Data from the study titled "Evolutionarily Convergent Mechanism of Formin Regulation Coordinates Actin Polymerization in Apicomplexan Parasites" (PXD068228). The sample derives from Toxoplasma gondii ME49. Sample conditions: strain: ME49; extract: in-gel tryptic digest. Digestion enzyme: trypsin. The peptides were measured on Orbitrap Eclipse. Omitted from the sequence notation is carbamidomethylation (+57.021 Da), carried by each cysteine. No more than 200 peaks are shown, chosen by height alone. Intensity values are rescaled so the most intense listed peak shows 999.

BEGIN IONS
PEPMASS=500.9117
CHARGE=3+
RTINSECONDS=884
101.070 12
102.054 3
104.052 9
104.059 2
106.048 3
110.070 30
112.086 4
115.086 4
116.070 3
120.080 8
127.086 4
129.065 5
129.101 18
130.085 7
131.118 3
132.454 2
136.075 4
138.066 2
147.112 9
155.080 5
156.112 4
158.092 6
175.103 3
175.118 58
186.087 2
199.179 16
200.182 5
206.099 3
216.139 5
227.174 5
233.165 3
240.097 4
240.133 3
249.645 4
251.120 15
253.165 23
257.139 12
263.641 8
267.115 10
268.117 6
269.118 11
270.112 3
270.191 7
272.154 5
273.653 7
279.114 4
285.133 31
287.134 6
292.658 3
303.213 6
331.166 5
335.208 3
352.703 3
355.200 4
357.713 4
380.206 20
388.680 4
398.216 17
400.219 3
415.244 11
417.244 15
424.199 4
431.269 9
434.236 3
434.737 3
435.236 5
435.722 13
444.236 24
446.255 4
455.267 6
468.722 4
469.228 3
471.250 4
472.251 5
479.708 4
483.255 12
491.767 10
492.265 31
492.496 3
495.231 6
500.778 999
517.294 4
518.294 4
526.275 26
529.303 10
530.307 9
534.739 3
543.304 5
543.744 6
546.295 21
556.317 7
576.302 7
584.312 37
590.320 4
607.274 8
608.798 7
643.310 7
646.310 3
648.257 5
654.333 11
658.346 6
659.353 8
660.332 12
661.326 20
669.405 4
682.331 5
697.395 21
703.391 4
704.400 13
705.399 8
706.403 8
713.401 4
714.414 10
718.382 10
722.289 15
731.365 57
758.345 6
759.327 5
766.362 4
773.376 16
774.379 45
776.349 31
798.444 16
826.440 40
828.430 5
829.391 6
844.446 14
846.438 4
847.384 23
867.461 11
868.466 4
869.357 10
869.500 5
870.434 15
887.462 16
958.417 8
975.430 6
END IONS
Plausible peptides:
1. HFLQQADDDRQK (confident)
PTMs: none; Chemical formula: C63H97N21O22; Theoretical neutral mass: 1499.7117 Da; Mass error: +1.0 ppm; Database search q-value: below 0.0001; Protein: Signal peptidase (TGME49_214090, S8EZH5); Position in protein: 1799-1810; Order taken from the database: R10-Q11
What each peak is: 147.112 y1, 431.269 y3, 216.139 y3++, 546.295 y4, 273.653 y4++, 661.326 y5, 331.166 y5++, 776.349 y6, 388.680 y6++, 847.384 y7, 424.199 y7++, 608.798 y10++, 682.331 y11++, 285.133 b2, 398.216 b3, 526.275 b4, 263.641 b4++, 654.333 b5, 129.101 y1-H2O, 130.085 y1-NH3, 643.310 y5-H2O, 758.345 y6-H2O, 759.327 y6-NH3, 958.417 y8-NH3, 479.708 y8-NH3++, 543.744 y9-NH3++, 380.206 b3-H2O, 257.139 a2, 495.231 parent-NH3+++, 101.070 Imm-Q, 110.070 Imm-H, 112.086 Imm-R-NH3, 120.080 Imm-F